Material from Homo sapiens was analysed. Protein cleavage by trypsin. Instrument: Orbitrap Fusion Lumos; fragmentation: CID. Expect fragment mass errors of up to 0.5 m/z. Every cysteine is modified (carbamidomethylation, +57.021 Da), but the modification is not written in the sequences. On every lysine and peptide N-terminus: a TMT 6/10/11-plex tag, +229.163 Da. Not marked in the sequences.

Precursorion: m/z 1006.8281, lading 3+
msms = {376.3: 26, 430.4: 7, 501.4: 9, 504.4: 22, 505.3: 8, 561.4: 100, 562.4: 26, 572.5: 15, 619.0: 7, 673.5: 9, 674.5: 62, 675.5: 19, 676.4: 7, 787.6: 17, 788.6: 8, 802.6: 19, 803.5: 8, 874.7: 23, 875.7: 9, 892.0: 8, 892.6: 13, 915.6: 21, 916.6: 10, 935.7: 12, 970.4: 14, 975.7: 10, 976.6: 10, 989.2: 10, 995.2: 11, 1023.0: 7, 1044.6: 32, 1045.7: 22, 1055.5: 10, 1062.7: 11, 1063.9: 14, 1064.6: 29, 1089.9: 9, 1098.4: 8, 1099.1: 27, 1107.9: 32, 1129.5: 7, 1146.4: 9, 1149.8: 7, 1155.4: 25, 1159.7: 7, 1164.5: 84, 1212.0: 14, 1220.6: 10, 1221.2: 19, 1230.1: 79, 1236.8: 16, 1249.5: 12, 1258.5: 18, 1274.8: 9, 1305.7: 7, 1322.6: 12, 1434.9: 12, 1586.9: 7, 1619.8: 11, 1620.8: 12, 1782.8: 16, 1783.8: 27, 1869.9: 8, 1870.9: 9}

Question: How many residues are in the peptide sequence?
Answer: A total of 24 residues.

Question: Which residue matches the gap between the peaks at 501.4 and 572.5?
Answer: Here the gap is 71.1, a match for alanine (A) with its residue mass of 71.0.

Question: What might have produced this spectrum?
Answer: {"SIAATELEDDDDDYSSSTSLLGQK": 0.99}

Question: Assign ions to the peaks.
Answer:
* 376.3 = y1
* 430.4 = b2
* 501.4 = b3
* 504.4 = y2
* 505.3 = y2 isotope
* 561.4 = y3
* 562.4 = y3 isotope
* 572.5 = b4
* 619.0 = y10 2+
* 673.5 = b5
* 674.5 = y4
* 675.5 = y4 isotope
* 787.6 = y5
* 788.6 = y5 isotope
* 802.6 = b6
* 803.5 = b6 isotope
* 874.7 = y6
* 875.7 = y6 isotope
* 892.0 = b14 2+
* 915.6 = b7
* 916.6 = b7 isotope
* 935.7 = b15 2+
* 975.7 = y7
* 1044.6 = b8
* 1062.7 = y8
* 1107.9 = b19-H2O 2+
* 1149.8 = y9
* 1159.7 = b9
* 1164.5 = b20-H2O 2+ or y19-H2O 2+
* 1220.6 = b21-H2O 2+
* 1236.8 = y10
* 1258.5 = b22 2+
* 1274.8 = b10
* 1322.6 = b23 2+
* 1619.8 = b13
* 1620.8 = b13 isotope
* 1782.8 = b14
* 1869.9 = b15
* 1870.9 = b15 isotope

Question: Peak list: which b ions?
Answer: b2, b3, b4, b5, b6, b7, b8, b9, b10, b13, b14, b15, b22 and b23.